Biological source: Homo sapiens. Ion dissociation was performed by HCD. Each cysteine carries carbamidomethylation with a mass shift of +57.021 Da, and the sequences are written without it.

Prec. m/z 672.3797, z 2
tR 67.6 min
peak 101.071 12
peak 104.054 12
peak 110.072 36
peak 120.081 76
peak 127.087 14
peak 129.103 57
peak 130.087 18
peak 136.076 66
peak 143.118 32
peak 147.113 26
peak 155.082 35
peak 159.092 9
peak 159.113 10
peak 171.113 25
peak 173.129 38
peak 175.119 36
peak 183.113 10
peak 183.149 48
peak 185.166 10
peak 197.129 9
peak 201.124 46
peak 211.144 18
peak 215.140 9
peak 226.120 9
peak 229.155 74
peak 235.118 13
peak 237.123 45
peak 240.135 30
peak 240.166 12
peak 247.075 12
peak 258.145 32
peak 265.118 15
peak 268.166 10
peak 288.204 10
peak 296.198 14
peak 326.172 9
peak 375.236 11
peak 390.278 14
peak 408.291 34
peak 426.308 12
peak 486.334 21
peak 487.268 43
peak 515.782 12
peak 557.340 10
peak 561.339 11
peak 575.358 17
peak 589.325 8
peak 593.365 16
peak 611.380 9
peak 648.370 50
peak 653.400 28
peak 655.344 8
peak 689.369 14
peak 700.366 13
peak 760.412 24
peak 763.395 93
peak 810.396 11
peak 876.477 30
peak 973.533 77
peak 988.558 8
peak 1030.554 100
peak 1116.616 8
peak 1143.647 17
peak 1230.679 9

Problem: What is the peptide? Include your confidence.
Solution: LSLGPIDSSVLSR
Est. probability: 99%

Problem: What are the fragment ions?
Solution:
  1030.554 y10
  763.395 y7
  973.533 y9
  648.370 y6
  201.124 b2
  487.268 y9²⁺
  173.129 a2
  175.119 y1
  258.145 int. SLG
  876.477 y8
  240.135 int. SLG-H2O
  1143.647 y11
  296.198 b3-H2O
  515.782 y10²⁺
  561.339 y5
  375.236 y3
  183.113 b2-H2O
  268.166 int. LGP
  326.172 int. PID
  1230.679 y12

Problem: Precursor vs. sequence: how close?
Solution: Computed m/z 672.3801, giving -0.6 ppm error.

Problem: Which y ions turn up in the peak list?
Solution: y1, y3, y5, y6, y7, y8, y9, y10, y11 and y12.